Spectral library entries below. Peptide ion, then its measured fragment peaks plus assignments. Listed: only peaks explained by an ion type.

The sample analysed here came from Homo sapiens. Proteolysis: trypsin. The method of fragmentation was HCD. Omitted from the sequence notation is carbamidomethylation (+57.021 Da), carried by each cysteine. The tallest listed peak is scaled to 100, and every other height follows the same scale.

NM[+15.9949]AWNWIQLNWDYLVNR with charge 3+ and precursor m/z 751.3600
<peaks>
136.076 ... 11 immonium Y
159.092 ... 43 immonium W
175.119 ... 20 y(1)
214.155 ... 8 internal-IQ-CO
228.134 ... 10 internal-LN
242.150 ... 23 internal-IQ
262.086 ... 24 b(2)
272.135 ... 15 y(2)-NH3
273.135 ... 12 internal-WN-CO
289.162 ... 52 y(2)
301.130 ... 18 internal-WN
333.123 ... 15 b(3)
356.193 ... 8 internal-QLN
388.230 ... 68 y(3)
414.214 ... 7 internal-NWI
501.314 ... 64 y(4)
519.202 ... 11 b(4)
633.244 ... 11 b(5)
651.832 ... 13 y(10)-H2O++
664.378 ... 100 y(5)
779.404 ... 93 y(6)
802.292 ... 12 b(6)-NH3
819.321 ... 27 b(6)
915.381 ... 10 b(7)-NH3
932.406 ... 8 b(7)
965.483 ... 39 y(7)
1043.441 ... 7 b(8)-NH3
1079.525 ... 37 y(8)
1192.608 ... 18 y(9)
1303.646 ... 9 y(10)-NH3
1320.666 ... 17 y(10)
</peaks>
Probability correct: 0.85
Competing matches: NMAW[+15.9949]NWIQLNWDYLVNR (0.10)